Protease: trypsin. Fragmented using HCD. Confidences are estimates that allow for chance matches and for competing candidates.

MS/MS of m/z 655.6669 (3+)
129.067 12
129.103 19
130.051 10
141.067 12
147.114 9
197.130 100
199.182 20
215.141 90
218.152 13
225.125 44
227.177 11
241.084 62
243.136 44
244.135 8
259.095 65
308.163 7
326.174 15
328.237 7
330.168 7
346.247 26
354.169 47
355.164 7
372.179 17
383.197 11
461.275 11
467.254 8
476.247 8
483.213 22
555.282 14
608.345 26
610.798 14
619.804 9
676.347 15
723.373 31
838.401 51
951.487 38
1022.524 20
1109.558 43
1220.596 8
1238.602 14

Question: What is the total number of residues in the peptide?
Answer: A total of 17 residues.

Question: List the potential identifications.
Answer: ELEELLESALDDFDKAK
Probability correct: 0.99

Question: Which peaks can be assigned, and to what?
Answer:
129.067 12 n/a
129.103 19 y1-H2O
130.051 10 n/a
141.067 12 n/a
147.114 9 y1
197.130 100 n/a
199.182 20 internal LL-CO
215.141 90 a2
218.152 13 y2
225.125 44 b2-H2O
227.177 11 internal LL
241.084 62 internal EE-H2O
243.136 44 b2
244.135 8 n/a
259.095 65 internal EE
308.163 7 n/a
326.174 15 n/a
328.237 7 y3-H2O
330.168 7 internal LES
346.247 26 y3
354.169 47 b3-H2O
355.164 7 n/a
372.179 17 b3
383.197 11 n/a
461.275 11 y4
467.254 8 n/a
476.247 8 y8²⁺
483.213 22 b4-H2O
555.282 14 y10²⁺
608.345 26 y5
610.798 14 y11-H2O²⁺
619.804 9 y11²⁺
676.347 15 y12²⁺
723.373 31 y6
838.401 51 y7
951.487 38 y8
1022.524 20 y9
1109.558 43 y10
1220.596 8 y11-H2O
1238.602 14 y11